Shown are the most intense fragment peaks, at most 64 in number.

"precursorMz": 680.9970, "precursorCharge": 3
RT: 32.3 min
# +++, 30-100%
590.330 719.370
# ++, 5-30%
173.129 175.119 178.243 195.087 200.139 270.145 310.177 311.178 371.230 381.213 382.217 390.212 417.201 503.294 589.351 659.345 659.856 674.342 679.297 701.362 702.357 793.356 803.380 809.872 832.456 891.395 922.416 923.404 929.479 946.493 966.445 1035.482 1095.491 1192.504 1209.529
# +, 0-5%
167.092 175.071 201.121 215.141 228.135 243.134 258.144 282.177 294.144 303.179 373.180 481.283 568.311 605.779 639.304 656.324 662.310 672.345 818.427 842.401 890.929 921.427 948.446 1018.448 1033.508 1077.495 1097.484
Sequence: SSLEKEEYENIESISQR, almost certain, 99%
PTMs: none
Formula: C85H137N23O35
Calculated mass: 2039.9647 Da
Precursor error: +2.2 ppm
Cleavages seen: 13 of 16
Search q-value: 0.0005
Neutral mass: 2039.969 Da
Assigned peaks: 719.370 -> y6, 590.330 -> y5, 1209.529 -> b10, 390.212 -> y3, 803.380 -> b7, 1095.491 -> b9, 966.445 -> b8, 946.493 -> y8, 503.294 -> y4, 832.456 -> y7, 701.362 -> y6-H2O, 1192.504 -> b10-NH3, 175.119 -> y1, 270.145 -> b3-H2O, 674.342 -> b6, 200.139 -> internal NI-CO, 417.201 -> b4, 371.230 -> internal LEK, 929.479 -> y8-NH3, 948.446 -> b8-H2O, 175.071 -> b2, 373.180 -> y3-NH3, 656.324 -> b6-H2O, 258.144 -> internal EK, 303.179 -> y2, 215.141 -> internal LE-CO, 243.134 -> internal LE, 228.135 -> internal NI

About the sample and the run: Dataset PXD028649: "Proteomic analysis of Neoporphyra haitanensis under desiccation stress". Sample species: Pyropia haitanensis. Enzymatic digestion was performed using trypsin. Data were collected with HCD fragmentation on Orbitrap Fusion Lumos.